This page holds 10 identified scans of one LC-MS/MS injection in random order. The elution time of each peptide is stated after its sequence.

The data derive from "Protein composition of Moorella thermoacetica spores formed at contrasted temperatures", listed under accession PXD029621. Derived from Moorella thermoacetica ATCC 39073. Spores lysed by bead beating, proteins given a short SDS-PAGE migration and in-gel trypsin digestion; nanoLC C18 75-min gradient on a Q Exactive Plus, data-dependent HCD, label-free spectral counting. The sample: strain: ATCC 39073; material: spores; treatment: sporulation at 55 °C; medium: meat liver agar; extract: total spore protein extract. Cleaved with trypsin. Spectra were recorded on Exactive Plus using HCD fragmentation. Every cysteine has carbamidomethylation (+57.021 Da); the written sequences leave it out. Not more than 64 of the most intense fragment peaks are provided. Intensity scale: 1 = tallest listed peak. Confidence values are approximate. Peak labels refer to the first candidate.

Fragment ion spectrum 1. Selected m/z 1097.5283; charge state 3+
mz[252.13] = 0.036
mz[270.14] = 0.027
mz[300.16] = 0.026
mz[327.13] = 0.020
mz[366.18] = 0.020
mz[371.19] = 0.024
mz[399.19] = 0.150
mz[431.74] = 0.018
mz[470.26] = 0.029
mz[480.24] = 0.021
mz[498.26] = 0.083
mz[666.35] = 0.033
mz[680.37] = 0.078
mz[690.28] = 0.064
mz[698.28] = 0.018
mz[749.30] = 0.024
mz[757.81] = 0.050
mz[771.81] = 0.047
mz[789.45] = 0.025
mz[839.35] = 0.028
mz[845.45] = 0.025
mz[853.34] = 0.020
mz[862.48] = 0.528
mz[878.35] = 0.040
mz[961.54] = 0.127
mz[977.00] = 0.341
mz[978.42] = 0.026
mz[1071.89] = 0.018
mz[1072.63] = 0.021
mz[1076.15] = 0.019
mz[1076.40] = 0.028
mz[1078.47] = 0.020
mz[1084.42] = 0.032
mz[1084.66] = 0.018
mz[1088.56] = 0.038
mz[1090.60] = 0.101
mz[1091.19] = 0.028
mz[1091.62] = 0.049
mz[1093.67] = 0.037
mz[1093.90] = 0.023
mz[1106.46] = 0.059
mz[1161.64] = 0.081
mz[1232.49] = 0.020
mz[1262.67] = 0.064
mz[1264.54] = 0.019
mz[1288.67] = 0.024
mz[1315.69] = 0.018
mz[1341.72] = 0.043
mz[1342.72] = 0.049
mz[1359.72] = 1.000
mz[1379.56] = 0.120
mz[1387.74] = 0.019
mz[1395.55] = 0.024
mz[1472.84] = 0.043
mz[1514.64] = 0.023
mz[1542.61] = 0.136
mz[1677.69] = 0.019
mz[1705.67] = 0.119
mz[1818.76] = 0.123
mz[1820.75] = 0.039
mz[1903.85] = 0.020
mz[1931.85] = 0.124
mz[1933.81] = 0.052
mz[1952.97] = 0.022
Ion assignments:
1359.72	y12
862.48	y7
399.19	int PTAE
1542.61	b13
961.54	y8
1931.85	b16
1818.76	b15
1379.56	b12
1705.67	b14
1090.60	y9
498.26	int PTAEV
1161.64	y10
680.37	y12(2+)
690.28	b12(2+)
1262.67	y11
1106.46	b9
1342.72	y12-18 isotope
771.81	b13(2+)
1341.72	y12-18
878.35	b7
252.13	int PTA-18
666.35	y5
270.14	int PTA
300.16	int AEV
845.45	y7-17
853.34	b14(2+)
327.13	int YY
1903.85	a16
366.18	int HVE
1078.47	a9
1677.69	a14
1264.54	b11
431.74	y7(2+)
Rank 1: FAEDMFHVEGTDYYLIPTAEVPVTNLYR
Posterior probability: 0.99
Also possible: none
Elution time: 79.7 minutes

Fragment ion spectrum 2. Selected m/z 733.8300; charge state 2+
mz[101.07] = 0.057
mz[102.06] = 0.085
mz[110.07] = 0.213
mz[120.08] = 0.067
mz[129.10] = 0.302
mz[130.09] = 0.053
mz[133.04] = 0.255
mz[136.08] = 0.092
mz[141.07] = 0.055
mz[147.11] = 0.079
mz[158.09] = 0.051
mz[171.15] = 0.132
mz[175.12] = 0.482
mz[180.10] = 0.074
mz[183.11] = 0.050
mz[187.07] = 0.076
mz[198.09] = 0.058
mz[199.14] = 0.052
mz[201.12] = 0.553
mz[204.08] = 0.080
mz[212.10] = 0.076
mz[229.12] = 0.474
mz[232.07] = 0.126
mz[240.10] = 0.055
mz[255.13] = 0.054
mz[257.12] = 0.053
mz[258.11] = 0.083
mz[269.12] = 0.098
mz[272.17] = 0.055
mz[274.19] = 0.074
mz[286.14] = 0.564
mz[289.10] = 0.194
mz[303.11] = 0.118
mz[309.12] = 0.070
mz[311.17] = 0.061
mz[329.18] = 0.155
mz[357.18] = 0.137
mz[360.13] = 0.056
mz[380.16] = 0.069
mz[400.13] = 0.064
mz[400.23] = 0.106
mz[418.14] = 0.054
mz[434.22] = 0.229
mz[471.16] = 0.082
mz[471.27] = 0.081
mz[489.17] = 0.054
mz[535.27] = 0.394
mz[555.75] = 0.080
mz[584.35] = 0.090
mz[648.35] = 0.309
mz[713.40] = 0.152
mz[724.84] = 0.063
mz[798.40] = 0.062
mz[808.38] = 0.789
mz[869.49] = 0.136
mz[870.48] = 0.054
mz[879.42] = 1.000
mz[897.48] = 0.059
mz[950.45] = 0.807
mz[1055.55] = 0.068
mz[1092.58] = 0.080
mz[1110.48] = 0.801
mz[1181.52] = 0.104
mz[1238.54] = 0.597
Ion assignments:
879.42	y7
950.45	y8
1110.48	y9
808.38	y6
1238.54	y11
286.14	b3
201.12	a2
175.12	y1
229.12	b2
535.27	y4
648.35	y5
133.04	C(cam) immonium
434.22	y3
289.10	int GAC
329.18	a4
357.18	b4
232.07	int AC
303.11	int ACA
1181.52	y10
102.06	E immonium
258.11	int EGA
555.75	y9(2+)
204.08	int AC-28
187.07	int EG
274.19	y2
360.13	int GACA
240.10	int EGA-18
418.14	int EGAC
158.09	y1-17
Rank 1: VEGACAACLTCVR
Posterior probability: 0.99
Also possible: none
Elution time: 36.6 minutes

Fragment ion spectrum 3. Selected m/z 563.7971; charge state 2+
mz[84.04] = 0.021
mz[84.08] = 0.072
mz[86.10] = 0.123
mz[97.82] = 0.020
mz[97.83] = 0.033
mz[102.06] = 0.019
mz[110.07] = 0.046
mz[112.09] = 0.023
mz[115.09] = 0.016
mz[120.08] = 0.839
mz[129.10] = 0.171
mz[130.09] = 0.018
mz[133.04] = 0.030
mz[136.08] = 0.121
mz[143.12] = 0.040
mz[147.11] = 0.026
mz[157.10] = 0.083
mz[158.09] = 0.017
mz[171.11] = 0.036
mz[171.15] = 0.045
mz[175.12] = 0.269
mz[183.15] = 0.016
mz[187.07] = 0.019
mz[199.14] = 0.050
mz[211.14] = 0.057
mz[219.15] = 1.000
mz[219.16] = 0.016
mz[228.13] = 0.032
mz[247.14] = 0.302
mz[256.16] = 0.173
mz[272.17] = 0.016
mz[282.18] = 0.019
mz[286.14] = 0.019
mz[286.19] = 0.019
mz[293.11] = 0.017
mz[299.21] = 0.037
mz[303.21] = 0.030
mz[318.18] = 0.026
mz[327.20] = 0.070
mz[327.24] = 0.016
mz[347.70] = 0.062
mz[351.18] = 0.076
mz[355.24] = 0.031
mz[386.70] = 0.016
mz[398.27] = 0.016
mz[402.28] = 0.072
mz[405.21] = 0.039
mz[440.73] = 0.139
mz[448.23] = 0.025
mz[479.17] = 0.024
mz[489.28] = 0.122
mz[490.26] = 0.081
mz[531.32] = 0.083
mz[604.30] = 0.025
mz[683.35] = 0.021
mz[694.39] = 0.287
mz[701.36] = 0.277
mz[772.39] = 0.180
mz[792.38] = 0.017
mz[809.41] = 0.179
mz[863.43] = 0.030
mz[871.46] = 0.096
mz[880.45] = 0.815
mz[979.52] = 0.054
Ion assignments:
219.15	a2
120.08	F immonium
880.45	y7
247.14	b2
694.39	y5
175.12	y1
809.41	y6
440.73	y7(2+)
136.08	Y immonium
531.32	y4
490.26	y8(2+)
84.08	K-17 immonium
402.28	y3
347.70	y5(2+)
979.52	y8
143.12	int VA-28
405.21	y6(2+)
171.11	int VA
303.21	y2
863.43	y7-17
318.18	b3
479.17	int ADYE
112.09	R-17 immonium
84.04	E-18 immonium
286.19	y2-17
187.07	int AD
286.14	int VAD
102.06	E immonium
792.38	y6-17
293.11	int YE
158.09	y1-17
Rank 1: FVADYEVKR
Posterior probability: 0.99
Also possible: none
Another precursor seems to contribute: GVVVAPDAATAR [z=2] - b2 157.10, b3 256.16, b4 355.24, y5 489.28, y6 604.30, y7 701.36, y8 772.39, y9 871.46
Elution time: 29.4 minutes

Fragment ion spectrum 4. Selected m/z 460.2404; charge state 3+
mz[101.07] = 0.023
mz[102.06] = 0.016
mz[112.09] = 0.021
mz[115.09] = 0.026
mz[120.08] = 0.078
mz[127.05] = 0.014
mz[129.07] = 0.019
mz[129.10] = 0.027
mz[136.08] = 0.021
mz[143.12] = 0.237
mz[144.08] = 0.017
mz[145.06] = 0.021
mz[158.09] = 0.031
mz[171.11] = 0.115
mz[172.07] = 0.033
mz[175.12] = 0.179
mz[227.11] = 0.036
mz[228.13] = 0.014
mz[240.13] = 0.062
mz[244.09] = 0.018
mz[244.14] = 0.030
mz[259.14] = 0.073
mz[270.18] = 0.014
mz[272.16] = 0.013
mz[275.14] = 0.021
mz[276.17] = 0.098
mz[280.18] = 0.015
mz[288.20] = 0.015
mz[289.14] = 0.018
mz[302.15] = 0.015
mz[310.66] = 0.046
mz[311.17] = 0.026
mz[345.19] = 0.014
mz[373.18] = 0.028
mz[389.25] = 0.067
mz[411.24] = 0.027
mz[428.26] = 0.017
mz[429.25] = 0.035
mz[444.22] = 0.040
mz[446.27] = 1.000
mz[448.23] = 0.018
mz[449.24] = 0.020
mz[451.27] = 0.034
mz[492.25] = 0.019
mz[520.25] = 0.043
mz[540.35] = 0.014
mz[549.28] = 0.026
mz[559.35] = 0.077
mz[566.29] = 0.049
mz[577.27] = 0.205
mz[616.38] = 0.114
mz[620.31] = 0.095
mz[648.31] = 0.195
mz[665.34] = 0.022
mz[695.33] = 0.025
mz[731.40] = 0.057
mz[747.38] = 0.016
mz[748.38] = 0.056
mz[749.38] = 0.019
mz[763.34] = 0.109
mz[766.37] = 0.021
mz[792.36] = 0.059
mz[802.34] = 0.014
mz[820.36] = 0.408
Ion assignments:
446.27	y4
820.36	b8
143.12	int GI-28
577.27	b5
648.31	b6
175.12	y1
171.11	int GI
616.38	y6
763.34	b7
276.17	y2
620.31	a6
120.08	F immonium
559.35	y5
259.14	y2-17
389.25	y3
792.36	a8
731.40	y7
520.25	b4
227.11	b2-17
429.25	y4-17
158.09	y1-17
244.14	b2
373.18	b3
549.28	a5
101.07	int GA-28
112.09	R-17 immonium
492.25	a4
129.07	int GA
289.14	b5(2+)
244.09	int GAD
428.26	y4-18
102.06	E immonium
280.18	y5(2+)
345.19	a3
802.34	b8-18
228.13	int GIG
272.16	int GLT
Rank 1: SREFGADGIGLTR
Posterior probability: 0.99
Also possible: none
Elution time: 39.5 minutes

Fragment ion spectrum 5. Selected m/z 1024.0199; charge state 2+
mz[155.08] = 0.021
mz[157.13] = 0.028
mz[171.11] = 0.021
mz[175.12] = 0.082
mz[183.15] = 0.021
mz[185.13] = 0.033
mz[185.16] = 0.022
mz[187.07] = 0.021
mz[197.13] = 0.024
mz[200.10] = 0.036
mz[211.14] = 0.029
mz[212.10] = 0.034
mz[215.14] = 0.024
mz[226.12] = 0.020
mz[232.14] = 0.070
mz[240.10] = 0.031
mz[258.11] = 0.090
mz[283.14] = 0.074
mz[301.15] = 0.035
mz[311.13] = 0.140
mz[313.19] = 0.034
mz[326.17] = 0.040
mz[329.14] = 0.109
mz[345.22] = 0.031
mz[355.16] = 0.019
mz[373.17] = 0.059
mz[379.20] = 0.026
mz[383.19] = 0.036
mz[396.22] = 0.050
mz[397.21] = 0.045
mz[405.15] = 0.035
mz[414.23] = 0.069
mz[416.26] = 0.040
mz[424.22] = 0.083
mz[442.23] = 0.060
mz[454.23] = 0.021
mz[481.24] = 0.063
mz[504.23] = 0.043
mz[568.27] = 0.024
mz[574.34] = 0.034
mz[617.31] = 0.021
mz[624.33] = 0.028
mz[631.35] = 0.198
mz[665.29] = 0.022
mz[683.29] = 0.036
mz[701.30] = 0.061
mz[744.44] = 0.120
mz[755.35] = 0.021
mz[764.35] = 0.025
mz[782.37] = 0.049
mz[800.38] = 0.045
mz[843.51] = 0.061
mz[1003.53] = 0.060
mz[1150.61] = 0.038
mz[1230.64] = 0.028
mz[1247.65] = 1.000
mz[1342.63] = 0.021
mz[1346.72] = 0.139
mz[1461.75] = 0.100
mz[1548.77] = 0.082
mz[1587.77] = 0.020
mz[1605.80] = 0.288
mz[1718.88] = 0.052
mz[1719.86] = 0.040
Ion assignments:
1247.65	y12
1605.80	y16
631.35	y7
311.13	b4-18
1346.72	y13
744.44	y8
329.14	b4
1461.75	y14
258.11	b3
424.22	b5-18
175.12	y1
1548.77	y15
232.14	y2
414.23	a5
481.24	b6-18
843.51	y9
701.30	b8
442.23	b5
1003.53	y10
373.17	int LGSD
1718.88	y17
782.37	b9-18
800.38	b9
504.23	int VPFC
416.26	y4
1150.61	y11
683.29	b8-18
200.10	int GAA
405.15	int PFC
301.15	a4
574.34	y6
313.19	int GAAL
185.13	int AL
345.22	y3
240.10	b3-18
624.33	y12(2+)
157.13	int AL-28
1230.64	y12-17
197.13	int VP
568.27	b7-18
187.07	b2
171.11	int LG
617.31	int PFCVI
Rank 1: EGAALGSDVPFCVIGGTALGR
Posterior probability: 0.99
Also possible: none
Elution time: 69.5 minutes

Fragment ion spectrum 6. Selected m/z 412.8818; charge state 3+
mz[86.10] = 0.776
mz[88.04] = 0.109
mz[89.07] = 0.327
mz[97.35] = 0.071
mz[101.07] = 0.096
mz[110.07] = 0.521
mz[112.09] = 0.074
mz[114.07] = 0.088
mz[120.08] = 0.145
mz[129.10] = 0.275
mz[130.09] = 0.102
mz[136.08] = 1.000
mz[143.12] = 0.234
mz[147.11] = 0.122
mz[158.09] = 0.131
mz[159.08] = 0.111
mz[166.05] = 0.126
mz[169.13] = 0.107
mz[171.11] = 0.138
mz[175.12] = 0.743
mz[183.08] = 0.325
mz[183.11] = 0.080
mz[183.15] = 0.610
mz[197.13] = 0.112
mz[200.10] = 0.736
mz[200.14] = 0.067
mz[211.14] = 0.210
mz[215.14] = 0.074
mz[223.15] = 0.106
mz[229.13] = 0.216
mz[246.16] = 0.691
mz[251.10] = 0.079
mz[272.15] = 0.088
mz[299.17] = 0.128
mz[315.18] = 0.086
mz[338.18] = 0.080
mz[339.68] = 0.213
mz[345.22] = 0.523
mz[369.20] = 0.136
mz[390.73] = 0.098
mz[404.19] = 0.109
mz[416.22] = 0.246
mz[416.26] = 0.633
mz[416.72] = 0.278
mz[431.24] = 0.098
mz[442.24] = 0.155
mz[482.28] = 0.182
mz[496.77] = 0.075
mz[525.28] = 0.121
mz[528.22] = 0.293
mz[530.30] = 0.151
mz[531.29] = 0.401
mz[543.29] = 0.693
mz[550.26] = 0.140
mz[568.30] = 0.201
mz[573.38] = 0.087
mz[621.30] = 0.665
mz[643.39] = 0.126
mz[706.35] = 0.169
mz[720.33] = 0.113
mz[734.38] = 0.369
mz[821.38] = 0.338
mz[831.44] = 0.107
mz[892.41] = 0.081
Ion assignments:
136.08	Y immonium
86.10	L/I immonium
175.12	y1
543.29	b5
246.16	y2
416.26	y4
345.22	y3
531.29	y5
821.38	b7
143.12	int AV-28
229.13	y2-17
568.30	y10(2+)
706.35	b6
442.24	int GRID
171.11	int AV
158.09	b3(2+)
525.28	b5-18
159.08	b2
88.04	D immonium
272.15	b5(2+)
315.18	b3
892.41	b8
112.09	R-17 immonium
Rank 1: TGRIDYDAVAR
Posterior probability: 0.99
Also possible: none
Elution time: 28.2 minutes

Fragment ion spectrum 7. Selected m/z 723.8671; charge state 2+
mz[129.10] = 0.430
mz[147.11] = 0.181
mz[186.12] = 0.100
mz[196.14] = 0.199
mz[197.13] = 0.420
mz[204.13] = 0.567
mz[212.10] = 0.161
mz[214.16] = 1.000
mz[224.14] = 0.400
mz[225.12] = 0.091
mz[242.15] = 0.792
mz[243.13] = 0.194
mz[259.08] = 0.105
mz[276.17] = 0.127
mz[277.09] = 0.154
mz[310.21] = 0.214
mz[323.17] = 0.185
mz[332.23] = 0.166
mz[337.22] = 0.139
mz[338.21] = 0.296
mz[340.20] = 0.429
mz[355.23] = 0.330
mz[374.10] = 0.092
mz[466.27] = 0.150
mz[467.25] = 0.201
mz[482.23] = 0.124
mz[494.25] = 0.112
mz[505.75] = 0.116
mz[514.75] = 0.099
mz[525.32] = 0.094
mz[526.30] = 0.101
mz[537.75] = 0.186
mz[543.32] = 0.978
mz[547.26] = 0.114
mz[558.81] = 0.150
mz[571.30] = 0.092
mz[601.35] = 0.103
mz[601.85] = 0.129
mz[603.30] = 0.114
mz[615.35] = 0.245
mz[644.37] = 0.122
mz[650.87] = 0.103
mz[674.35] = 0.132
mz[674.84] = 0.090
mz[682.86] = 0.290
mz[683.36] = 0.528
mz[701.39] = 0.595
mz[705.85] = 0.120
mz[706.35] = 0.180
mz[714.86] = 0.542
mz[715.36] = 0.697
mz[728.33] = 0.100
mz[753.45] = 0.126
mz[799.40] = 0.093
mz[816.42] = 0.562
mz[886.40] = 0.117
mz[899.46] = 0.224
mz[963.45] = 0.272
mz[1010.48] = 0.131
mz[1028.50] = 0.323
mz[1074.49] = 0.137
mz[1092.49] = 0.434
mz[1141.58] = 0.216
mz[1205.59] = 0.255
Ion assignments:
214.16	a2
543.32	y5
242.15	b2
715.36	precursor-17(2+)
701.39	y7
204.13	y2
816.42	y8
714.86	precursor-18(2+)
1092.49	y10
129.10	y1-18
340.20	int PNK
224.14	b2-18
355.23	b3
1028.50	y10-64
338.21	b3-17
963.45	y9
1205.59	y11
899.46	y9-64
1141.58	y11-64
467.25	b4-17
243.13	int IE
537.75	y10-18(2+)
147.11	y1
332.23	y3
212.10	int PN
277.09	int EM[+15.9949]
466.27	b4-18
337.22	b3-18
1074.49	y10-18
482.23	y9(2+)
644.37	y6
886.40	b8-18
603.30	y11(2+)
259.08	int EM[+15.9949]-18
526.30	y5-17
186.12	y2-18
728.33	b6-18
799.40	y8-17
571.30	y11-64(2+)
225.12	b2-17
Rank 1: QLIEM[+15.9949]DGTPNKGK
Posterior probability: 0.99
Also possible: none
Elution time: 18.8 minutes

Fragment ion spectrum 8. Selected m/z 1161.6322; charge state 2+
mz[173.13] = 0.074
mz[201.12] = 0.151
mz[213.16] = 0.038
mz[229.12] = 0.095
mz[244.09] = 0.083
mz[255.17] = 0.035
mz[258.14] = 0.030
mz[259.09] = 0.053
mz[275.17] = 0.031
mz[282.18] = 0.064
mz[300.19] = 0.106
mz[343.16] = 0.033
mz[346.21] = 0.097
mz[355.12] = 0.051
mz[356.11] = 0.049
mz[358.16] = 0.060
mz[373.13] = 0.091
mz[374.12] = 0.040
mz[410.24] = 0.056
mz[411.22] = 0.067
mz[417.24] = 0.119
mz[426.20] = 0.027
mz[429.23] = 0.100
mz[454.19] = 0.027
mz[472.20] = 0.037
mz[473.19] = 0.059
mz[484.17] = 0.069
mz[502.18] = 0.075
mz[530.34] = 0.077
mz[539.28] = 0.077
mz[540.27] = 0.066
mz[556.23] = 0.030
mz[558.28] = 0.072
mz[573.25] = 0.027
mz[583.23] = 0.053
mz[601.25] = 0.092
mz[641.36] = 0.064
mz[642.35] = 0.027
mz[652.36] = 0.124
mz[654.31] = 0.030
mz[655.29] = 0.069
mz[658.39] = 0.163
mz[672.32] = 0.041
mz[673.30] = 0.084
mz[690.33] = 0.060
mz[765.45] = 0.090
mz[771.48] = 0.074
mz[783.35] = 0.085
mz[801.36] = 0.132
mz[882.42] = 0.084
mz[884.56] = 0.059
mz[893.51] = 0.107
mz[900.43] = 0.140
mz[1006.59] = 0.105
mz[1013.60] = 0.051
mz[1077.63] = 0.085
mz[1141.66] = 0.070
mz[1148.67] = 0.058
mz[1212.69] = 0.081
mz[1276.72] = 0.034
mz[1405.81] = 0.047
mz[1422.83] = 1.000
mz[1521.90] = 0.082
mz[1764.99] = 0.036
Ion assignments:
1422.83	y13
658.39	y6
201.12	b2
900.43	b8
801.36	b7
652.36	int PLAQEL
417.24	y4
300.19	b3
429.23	b4
346.21	y3
229.12	int VE
373.13	int EDQ
783.35	b7-18
882.42	b8-18
673.30	b6
244.09	int DQ
1521.90	y14
1212.69	y11
539.28	int PLAQE
502.18	int EEDQ
173.13	a2
558.28	b5
1141.66	y10
655.29	b6-18
411.22	b4-18
540.27	b5-18
282.18	b3-18
641.36	y6-17
358.16	int VEE
473.19	int VEED
884.56	y8
410.24	int PLAQ
259.09	int EE
1013.60	y9
355.12	int EDQ-18
356.11	int EED-18
1405.81	y13-17
374.12	int EED
213.16	int LV
472.20	int EDQV
1764.99	y16
343.16	int DQV
275.17	y2
258.14	y2-17
Rank 1: SLVEEDQVPLAQELIQLAAQK
Posterior probability: 0.99
Also possible: none
Elution time: 83.4 minutes

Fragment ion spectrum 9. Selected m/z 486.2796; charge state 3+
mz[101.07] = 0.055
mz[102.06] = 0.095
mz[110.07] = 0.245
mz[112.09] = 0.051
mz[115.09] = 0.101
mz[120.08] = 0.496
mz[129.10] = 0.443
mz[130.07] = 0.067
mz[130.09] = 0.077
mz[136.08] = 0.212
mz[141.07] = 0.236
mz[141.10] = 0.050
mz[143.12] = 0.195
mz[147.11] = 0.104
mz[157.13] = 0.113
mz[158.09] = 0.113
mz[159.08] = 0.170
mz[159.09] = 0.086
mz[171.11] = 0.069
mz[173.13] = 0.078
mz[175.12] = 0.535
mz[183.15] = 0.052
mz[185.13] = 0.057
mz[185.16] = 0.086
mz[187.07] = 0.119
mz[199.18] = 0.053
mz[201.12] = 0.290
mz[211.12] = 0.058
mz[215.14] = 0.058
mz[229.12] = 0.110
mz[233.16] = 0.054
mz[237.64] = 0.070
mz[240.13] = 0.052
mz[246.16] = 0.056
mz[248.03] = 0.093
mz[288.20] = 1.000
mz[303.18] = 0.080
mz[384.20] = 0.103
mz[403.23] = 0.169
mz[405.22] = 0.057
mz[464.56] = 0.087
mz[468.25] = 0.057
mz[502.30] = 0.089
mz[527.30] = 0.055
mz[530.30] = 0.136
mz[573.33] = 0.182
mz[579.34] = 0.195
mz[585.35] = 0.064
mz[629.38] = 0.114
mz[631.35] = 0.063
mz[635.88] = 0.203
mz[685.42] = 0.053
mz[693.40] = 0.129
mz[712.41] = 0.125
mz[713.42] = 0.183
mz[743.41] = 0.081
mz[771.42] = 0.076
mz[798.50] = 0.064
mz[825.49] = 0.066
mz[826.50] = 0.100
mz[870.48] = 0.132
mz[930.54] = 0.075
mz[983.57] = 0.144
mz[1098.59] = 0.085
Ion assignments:
288.20	y2
175.12	y1
120.08	F immonium
201.12	int DI-28
635.88	y11(2+)
579.34	y10(2+)
143.12	int AV-28
573.33	y5
159.08	a2
403.23	y3
693.40	y12(2+)
187.07	b2
157.13	int IA-28
158.09	y1-17
229.12	int DI
502.30	y4
771.42	b7
930.54	y8
171.11	int AV
185.13	int IA
527.30	b5
112.09	R-17 immonium
Rank 1: ADIARPFLAVDLR
Posterior probability: 0.99
Also possible: none
Another precursor seems to contribute: RFTPPLIVNIAGR [z=3] - y3 303.18, b3 405.22, y5 530.30, b6 712.41, b7 825.49
Elution time: 57.9 minutes

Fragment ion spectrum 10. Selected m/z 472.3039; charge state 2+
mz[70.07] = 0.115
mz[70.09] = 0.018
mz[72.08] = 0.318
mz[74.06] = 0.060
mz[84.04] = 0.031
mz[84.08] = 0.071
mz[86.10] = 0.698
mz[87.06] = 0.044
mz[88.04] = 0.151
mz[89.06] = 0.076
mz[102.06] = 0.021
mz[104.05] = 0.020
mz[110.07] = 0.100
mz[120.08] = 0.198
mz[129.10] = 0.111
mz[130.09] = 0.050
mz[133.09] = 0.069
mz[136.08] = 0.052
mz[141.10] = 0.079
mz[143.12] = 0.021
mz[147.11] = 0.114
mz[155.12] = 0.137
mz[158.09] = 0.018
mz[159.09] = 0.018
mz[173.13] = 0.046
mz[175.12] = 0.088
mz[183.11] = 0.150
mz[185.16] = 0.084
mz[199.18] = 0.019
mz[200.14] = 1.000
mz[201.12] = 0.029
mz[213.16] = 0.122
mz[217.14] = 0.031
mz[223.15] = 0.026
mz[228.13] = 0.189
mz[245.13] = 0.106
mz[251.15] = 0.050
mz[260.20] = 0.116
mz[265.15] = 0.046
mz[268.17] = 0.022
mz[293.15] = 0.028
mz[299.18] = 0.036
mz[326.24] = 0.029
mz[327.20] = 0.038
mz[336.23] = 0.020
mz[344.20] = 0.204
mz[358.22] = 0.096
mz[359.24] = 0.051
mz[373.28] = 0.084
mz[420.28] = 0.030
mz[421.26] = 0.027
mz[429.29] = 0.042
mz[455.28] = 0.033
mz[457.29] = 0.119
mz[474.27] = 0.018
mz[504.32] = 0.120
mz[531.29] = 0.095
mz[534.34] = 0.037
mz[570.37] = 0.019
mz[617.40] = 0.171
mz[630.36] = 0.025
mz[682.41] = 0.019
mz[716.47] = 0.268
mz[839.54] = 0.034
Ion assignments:
200.14	a2
86.10	L/I immonium
72.08	V immonium
716.47	y6
344.20	int VIM
228.13	b2
617.40	y5
213.16	int IV
504.32	y4
457.29	int IVIM
260.20	y2
147.11	y1
129.10	y1-18
245.13	int IM
358.22	int IML
373.28	y3
185.16	int IV-28
84.08	K-17 immonium
130.09	y1-17
87.06	a1
327.20	b3
217.14	int IM-28
326.24	int IVI
104.05	M immonium
Rank 1: NIVIMLLK
Posterior probability: 0.99
Also possible: none
Another precursor seems to contribute: HLLGLFTVGDLAR [z=3] - y1 175.12, b2 251.15, y3 359.24, b4 421.26, y4 474.27, y5 531.29, b5 534.34
Elution time: 67.1 minutes